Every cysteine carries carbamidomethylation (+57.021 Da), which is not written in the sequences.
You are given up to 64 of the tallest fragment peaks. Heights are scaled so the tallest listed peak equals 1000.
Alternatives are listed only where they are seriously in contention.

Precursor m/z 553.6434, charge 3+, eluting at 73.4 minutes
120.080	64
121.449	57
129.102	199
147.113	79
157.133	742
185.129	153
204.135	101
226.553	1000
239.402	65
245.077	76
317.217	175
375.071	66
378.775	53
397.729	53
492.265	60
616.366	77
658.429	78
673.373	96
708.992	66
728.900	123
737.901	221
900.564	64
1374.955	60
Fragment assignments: 147.113 is y1; 204.135 is y2; 317.217 is y3; 658.429 is y6; 900.564 is y8; 673.373 is y12^2; 737.901 is y13^2; 185.129 is b2; 129.102 is y1-H2O; 728.900 is y13-H2O^2; 157.133 is a2; 245.077 is ED internal
Best candidate: AIEDMAKELNKVLGK - 0.99
Calculated monoisotopic mass: 1657.9073 Da
Mass error: +0.6 ppm
Bond coverage: 7 of 14
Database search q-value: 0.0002
Protein: Carbohydrate ABC transporter substrate-binding protein, CUT1 family (SAMN02745226_00049, A0A1M7RR52)
Protein positions: 400-414
Neutral mass: 1657.908 Da

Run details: The sample originates from Fervidobacterium gondwanense DSM 13020. Experimental condition: strain: DSM 13020; genome: CP126501. The protein sample was treated with trypsin for digestion. The data come from Orbitrap Exploris 480.